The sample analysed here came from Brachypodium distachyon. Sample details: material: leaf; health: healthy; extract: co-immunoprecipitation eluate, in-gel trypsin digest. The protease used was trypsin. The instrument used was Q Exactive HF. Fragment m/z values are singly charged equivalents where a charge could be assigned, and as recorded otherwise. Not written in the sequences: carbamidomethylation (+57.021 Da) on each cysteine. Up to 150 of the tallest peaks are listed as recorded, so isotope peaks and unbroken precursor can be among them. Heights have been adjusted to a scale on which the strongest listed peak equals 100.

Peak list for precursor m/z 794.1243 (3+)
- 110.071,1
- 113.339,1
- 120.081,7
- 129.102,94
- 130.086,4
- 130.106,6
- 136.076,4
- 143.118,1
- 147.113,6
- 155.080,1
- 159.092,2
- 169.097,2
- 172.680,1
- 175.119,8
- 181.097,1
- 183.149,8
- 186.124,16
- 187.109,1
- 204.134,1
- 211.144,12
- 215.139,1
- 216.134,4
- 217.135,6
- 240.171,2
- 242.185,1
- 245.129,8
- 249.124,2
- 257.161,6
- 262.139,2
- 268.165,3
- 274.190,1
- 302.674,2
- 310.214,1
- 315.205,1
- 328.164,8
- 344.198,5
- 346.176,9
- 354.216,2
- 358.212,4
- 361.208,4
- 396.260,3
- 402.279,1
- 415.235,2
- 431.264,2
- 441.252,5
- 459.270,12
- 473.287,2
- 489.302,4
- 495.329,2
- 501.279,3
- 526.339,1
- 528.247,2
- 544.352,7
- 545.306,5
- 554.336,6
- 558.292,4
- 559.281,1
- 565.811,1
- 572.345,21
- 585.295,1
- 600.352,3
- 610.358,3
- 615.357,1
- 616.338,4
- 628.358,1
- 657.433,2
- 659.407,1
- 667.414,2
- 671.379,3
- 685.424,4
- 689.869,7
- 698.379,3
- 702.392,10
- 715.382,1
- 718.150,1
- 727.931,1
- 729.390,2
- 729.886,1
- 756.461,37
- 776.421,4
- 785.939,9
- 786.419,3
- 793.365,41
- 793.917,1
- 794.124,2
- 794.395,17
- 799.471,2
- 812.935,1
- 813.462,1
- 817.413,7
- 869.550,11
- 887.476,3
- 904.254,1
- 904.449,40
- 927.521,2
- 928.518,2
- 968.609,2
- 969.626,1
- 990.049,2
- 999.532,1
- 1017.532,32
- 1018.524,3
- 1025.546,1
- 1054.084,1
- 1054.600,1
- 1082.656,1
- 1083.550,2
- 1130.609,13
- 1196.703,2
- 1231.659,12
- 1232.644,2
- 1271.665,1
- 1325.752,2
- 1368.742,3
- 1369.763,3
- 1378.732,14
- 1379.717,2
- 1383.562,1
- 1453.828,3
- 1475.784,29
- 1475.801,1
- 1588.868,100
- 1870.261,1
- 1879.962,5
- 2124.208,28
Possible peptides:
1. AGKPFVDVLKENNVLPGIKVDK (confidence 99%)
Precursor error: -0.6 ppm
Cleavages seen: 17 of 21
Measured neutral mass: 2379.351 Da
Fragment assignments:
y1	147.11
y2	262.14
y3	361.21
y4	489.30
y6	659.41
y7	756.46
y8	869.55
y9	968.61
y10	1082.66
y11	1196.70
y12	1325.75
y13	1453.83
y19	2124.21
b3	257.16
b4	354.22
b5	501.28
b6	600.35
b7	715.38
b9	927.52
y1-H2O	129.10
y1-NH3	130.09
y19-NH3^2	1054.08
b3-H2O^2	120.08
b4-NH3^2	169.10
b13-NH3^2	698.38
a5	473.29
p^3	794.12
y1-H2O iso1	130.11